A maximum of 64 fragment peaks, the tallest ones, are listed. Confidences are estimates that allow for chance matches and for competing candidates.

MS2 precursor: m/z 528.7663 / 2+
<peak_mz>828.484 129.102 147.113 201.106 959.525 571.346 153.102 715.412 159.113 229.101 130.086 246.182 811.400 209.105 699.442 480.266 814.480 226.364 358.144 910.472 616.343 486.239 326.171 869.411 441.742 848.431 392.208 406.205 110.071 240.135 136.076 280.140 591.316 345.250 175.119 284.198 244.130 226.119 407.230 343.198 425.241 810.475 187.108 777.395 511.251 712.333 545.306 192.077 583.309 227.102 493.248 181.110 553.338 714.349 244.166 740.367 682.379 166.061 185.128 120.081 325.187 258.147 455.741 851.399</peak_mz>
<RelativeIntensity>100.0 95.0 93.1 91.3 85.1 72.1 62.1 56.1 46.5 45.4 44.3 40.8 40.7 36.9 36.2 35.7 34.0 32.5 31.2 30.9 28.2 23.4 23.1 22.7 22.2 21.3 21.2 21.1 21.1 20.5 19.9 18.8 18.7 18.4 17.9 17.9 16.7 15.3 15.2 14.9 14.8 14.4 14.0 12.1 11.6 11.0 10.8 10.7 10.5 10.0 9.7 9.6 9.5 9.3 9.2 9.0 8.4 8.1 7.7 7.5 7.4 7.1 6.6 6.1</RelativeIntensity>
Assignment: AHAWPSPYK [firm]
Modifications: none | Matched intensity: 24% | Cleavages seen: 6 of 8 | Source protein: Retinoic acid-induced protein 3 (GPRC5A, Q8NFJ5) | Location: 340-348 | Precursor neutral mass: 1055.518 Da | Residues the ladder does not order: P5-S6, P7-Y8
Peak assignments:
  110.071 immonium H
  129.102 y1-H2O
  130.086 y1-NH3
  136.076 immonium Y
  147.113 y1
  181.110 a2
  209.105 b2
  280.140 b3
  407.230 y3
  493.248 y8 2+
  591.316 y5
  777.395 y6
  848.431 y7

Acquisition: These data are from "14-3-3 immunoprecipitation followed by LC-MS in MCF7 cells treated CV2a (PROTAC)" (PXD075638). This sample is of Homo sapiens origin. The sample: strain: MCF7; material: cells; extract: pan-14-3-3 immunoprecipitation. The proteins had been digested by trypsin. Measured on Orbitrap Exploris 480 (HCD).